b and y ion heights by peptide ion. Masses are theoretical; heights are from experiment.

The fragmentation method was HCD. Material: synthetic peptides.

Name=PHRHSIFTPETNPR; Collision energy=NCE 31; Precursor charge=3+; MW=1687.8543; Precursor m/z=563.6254
m/z        int        Annotation
--------------------------------
713.358    1000       y6
357.182    500        y6²⁺
438.235    380        b7²⁺
364.701    310        b6²⁺
308.159    280        b5²⁺
488.759    270        b8²⁺
487.262    190        y4
814.405    170        y7
961.474    170        y8
616.305    150        y5
728.395    140        b6
796.408    120        y13²⁺
308.656    90         y5²⁺
407.706    90         y7²⁺
175.119    70         y1
272.172    70         y2
615.311    70         b5
727.879    70         y12²⁺
235.119    60         b2
528.279    60         b4
875.464    60         b7
264.643    40         b4²⁺
391.220    40         b3
601.807    30         b10²⁺
976.511    30         b8
386.215    20         y3
1074.558   10         y9

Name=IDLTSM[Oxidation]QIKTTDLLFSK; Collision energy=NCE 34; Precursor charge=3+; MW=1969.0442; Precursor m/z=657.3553
m/z        int        Annotation
--------------------------------
229.118    1000       b2
234.145    870        y2
381.213    730        y3
814.932    540        y14²⁺
871.474    530        y15²⁺
1052.599   500        y9
764.408    460        y13²⁺
924.504    420        y8
928.987    410        y16²⁺
607.381    340        y5
147.113    320        y1
494.297    240        y4
1165.683   190        y10
823.456    130        y7
720.892    120        y12²⁺
342.202    90         b3
722.408    90         y6
1293.741   90         y11
805.376    80         b7
1248.650   60         b11
443.250    50         b4
1147.603   50         b10
1363.677   50         b12
624.829    40         b11²⁺
647.374    40         y11²⁺
682.342    30         b12²⁺
1476.761   30         b13

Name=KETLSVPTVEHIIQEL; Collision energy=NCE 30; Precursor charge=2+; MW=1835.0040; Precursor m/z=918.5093
m/z        int        Annotation
--------------------------------
1178.642   1000       y10
658.377    920        b6
611.327    820        b11²⁺
852.962    600        b15²⁺
788.441    520        b14²⁺
667.869    510        b12²⁺
724.411    380        b13²⁺
389.203    220        y3
1084.589   210        b10
1334.731   200        b12
258.145    180        b2
752.430    180        y6
472.277    170        b4
559.309    150        b5
1447.816   150        b13
1221.647   140        b11
132.102    130        y1
881.473    130        y7
955.546    120        b9
502.287    110        y4
1277.710   110        y11
1364.742   110        y12
359.193    100        b3
541.298    100        y9²⁺
856.477    60         b8
615.371    50         y5
854.462    40         y15²⁺
980.541    40         y8
1081.589   40         y9
1477.826   40         y13
261.145    30         y2
1578.874   30         y14

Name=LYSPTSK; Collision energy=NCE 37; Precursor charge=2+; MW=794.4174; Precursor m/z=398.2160
m/z        int        Annotation
--------------------------------
234.145    1000       y2
432.245    920        y4
519.277    690        y5
147.113    490        y1
335.193    410        y3
682.341    140        y6
277.155    110        b2
216.626    20         y4²⁺

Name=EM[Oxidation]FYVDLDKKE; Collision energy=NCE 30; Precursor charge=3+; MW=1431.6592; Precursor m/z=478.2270
m/z        int        Annotation
--------------------------------
578.798    1000       y9²⁺
747.388    705        y6
505.264    648        y8²⁺
846.457    500        y7
316.684    455        y5²⁺
423.732    443        y7²⁺
519.277    409        y4
404.250    364        y3
148.060    341        y1
374.198    307        y6²⁺
632.361    273        y5
276.155    261        y2
277.085    136        b2
424.154    114        b3
1009.520   114        y8
587.217    80         b4
202.629    57         y3²⁺
260.142    34         y4²⁺
652.316    23         y10²⁺
686.285    23         b5

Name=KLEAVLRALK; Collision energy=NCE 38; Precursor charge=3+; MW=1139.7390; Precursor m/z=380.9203
m/z        int        Annotation
--------------------------------
770.525    1000       y7
600.419    714        y5
699.488    531        y6
147.113    510        y1
899.567    490        y8
487.335    224        y4
441.282    163        b8²⁺
242.186    122        b2
260.197    122        y2
331.234    122        y3
385.766    102        y7²⁺
442.266    102        b4
881.557    102        b8
350.247    82         y6²⁺
405.763    82         b7²⁺
371.229    41         b3
450.287    41         y8²⁺
541.334    41         b5
300.713    20         y5²⁺
506.829    20         y9²⁺

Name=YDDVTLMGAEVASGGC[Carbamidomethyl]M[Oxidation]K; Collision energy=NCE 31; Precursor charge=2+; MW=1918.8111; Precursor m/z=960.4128
m/z        int        Annotation
--------------------------------
394.124    1000       b3
1082.460   680        y11
1213.501   470        y12
655.254    450        y6
726.291    390        y7
279.098    230        b2
568.222    210        y5
825.359    190        y8
1326.585   160        y13
954.402    150        y9
594.241    140        b5
1427.633   140        y14
1025.439   130        y10
511.200    90         y4
493.193    80         b4
707.325    70         b6
294.148    60         y2
454.179    60         y3
838.365    40         b7
966.424    40         b9

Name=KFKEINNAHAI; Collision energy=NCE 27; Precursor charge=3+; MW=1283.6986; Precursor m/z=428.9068
m/z        int        Annotation
--------------------------------
578.809    1000       y10²⁺
541.791    651        b9²⁺
203.139    476        y2
525.278    476        y5
639.321    397        y6
577.309    381        b10²⁺
132.102    365        y1
505.275    286        y9²⁺
881.448    254        y8
411.235    238        y4
340.198    206        y3
276.171    175        b2
752.405    143        y7
945.515    143        b8
323.700    63         b5²⁺
473.261    63         b8²⁺
646.392    63         b5

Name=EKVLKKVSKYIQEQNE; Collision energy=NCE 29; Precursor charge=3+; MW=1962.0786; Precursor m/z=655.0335
m/z        int        Annotation
--------------------------------
803.944    1000       y13²⁺
853.478    919        y14²⁺
747.402    805        y12²⁺
357.213    724        b3
683.354    448        y11²⁺
258.145    402        b2
1051.505   391        y8
470.297    138        b4
912.588    92         b8
1365.701   92         y11
456.797    69         b8²⁺
526.256    57         y8²⁺

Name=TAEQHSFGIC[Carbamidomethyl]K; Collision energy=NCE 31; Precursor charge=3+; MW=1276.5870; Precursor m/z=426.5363
m/z        int        Annotation
--------------------------------
307.143    1000       y2
711.349    720        y6
173.092    500        b2
848.408    390        y7
477.249    380        y4
624.317    370        y5
424.708    350        y7²⁺
588.777    300        y10²⁺
147.113    290        y1
420.228    80         y3
488.737    60         y8²⁺
976.467    50         y8
284.130    20         b5²⁺
430.193    20         b4
858.374    20         b8

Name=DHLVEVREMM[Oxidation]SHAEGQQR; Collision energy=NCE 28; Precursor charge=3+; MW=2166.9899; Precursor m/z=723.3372
m/z        int        Annotation
--------------------------------
253.093    1000       b2
901.917    800        y15²⁺
958.459    733        y16²⁺
366.177    467        b3
852.383    400        y14²⁺
688.337    267        y6
787.862    200        y13²⁺
175.119    133        y1
465.246    133        b4
488.258    133        y4
617.300    133        y5
413.202    67         y7²⁺
594.288    67         b5
740.837    67         b12²⁺

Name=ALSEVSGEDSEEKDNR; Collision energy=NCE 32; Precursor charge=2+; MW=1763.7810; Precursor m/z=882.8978
m/z        int        Annotation
--------------------------------
1265.524   1000       y11
289.162    640        y2
1178.492   530        y10
877.401    330        y7
185.128    320        b2
1364.592   300        y12
401.203    250        b4
790.837    240        y14²⁺
992.428    200        y8
272.160    190        b3
633.266    180        y11²⁺
682.800    170        y12²⁺
404.189    150        y3
532.284    140        y4
1121.471   120        y9
1476.634   100        b14
1580.667   100        y14
790.369    70         y6
1493.635   70         y13
500.271    60         b5
589.750    60         y10²⁺
661.326    60         y5
747.321    60         y13²⁺
738.820    50         b14²⁺
847.379    50         y15²⁺
175.119    40         y1

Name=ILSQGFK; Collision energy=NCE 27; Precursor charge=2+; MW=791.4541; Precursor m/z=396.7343
m/z        int        Annotation
--------------------------------
566.293    1000       y5
679.377    550        y6
227.175    120        b2
351.203    120        y3
294.181    40         y2
147.113    30         y1
479.261    30         y4

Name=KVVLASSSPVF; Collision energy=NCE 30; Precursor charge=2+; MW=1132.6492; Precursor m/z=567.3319
m/z        int        Annotation
--------------------------------
166.086    1000       y1
772.456    840        b8
968.578    590        b10
362.207    410        y3
511.360    210        b5
440.323    100        b4
598.392    90         b6
435.258    80         b9²⁺
685.424    80         b7
327.239    70         b3
869.509    70         b9
265.155    60         y2
449.239    60         y4
299.700    50         b6²⁺
386.732    40         b8²⁺
623.304    30         y6
694.341    30         y7
228.171    20         b2
807.425    20         y8
484.792    10         b10²⁺